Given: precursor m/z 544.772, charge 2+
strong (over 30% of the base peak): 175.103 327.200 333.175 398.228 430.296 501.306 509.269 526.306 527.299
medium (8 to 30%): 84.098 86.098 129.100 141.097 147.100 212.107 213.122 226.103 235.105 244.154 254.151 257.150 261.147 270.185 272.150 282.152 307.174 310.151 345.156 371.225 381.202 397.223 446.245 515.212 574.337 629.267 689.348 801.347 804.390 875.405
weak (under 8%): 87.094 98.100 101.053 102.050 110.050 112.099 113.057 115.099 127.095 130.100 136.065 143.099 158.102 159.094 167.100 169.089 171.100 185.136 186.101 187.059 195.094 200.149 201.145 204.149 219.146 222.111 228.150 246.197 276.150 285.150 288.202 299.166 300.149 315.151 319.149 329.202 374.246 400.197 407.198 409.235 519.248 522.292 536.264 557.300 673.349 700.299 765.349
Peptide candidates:
1. [Carbamidomethyl]-RADDNATIR 0.35
Neutral mass: 1087.529 Da
Fragment annotation: 574.337 is y5; 875.405 is y8; 804.390 is y7; 515.212 is b4; 86.098 is imm. L/I; 801.347 is b7; 689.348 is y6; 629.267 is b5; 700.299 is b6; 557.300 is y5-NH3; 536.264 is parent-NH3 2+; 288.202 is y2; 400.197 is b3

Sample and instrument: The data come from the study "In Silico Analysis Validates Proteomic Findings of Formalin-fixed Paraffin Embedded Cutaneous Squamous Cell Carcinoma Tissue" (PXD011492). Organism of origin: Homo sapiens. Digestion enzyme: trypsin. The peptides were measured on LTQ Orbitrap.